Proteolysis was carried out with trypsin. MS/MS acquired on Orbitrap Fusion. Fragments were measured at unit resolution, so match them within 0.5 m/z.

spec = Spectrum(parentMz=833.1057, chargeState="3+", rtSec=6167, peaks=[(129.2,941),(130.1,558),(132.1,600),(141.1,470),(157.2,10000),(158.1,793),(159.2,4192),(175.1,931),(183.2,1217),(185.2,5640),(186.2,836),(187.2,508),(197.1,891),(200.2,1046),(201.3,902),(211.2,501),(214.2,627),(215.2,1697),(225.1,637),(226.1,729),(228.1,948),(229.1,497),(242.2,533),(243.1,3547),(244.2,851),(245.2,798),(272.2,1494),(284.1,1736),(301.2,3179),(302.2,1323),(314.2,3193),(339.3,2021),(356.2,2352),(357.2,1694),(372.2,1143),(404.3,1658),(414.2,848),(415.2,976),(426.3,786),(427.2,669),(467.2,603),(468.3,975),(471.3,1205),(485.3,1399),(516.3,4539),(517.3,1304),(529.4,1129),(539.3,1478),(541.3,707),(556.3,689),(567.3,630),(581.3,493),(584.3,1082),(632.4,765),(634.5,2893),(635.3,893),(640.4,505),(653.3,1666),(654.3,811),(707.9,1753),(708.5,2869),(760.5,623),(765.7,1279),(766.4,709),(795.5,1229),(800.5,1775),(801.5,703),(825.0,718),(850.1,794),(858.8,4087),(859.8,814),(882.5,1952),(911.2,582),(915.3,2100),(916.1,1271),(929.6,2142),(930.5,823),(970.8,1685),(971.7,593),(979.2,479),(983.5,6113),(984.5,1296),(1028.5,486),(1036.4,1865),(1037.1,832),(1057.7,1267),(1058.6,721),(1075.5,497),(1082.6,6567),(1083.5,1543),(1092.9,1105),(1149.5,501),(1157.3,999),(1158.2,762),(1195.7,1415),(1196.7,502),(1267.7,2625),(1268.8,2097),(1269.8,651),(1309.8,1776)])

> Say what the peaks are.
y1 175.1
y2 272.2
y4 516.3
y5 653.3
y6 800.5
y7 929.6
y8 1057.7
y8++ 529.4
y10 1267.7
y10++ 634.5
y11++ 707.9
y12++ 765.7
y13++ 858.8
y14++ 915.3
y15++ 979.2
y16++ 1036.4
y17++ 1092.9
y18++ 1157.3
b2 185.2
b3 314.2
b5 541.3
a2 or y1-H2O 157.2
imm(W) 159.2
y4 isotope 517.3
y5 isotope 654.3
y6 isotope 801.5
y7 isotope 930.5
y8 isotope 1058.6
y10 isotope 1268.8

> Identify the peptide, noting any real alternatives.
AIELNQIWDFPIKEFHPFPR
Estimated probability: 99%

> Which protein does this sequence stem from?
Methanol:N,N-dimethyl-4-nitrosoaniline oxidoreductase (MSMEI_6081, I7GAD7), residues 2 to 21.

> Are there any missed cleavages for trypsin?
Yes, 1; the enzyme did not cut after K13.

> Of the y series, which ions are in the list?
y1, y2, y4, y5, y6, y7, y8, y10, y11, y12, y13, y14, y15, y16, y17 and y18.

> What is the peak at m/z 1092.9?
It is y17++ at m/z 1092.9: the last 17 residues (LNQIWDFPIKEFHPFPR), charge 2+.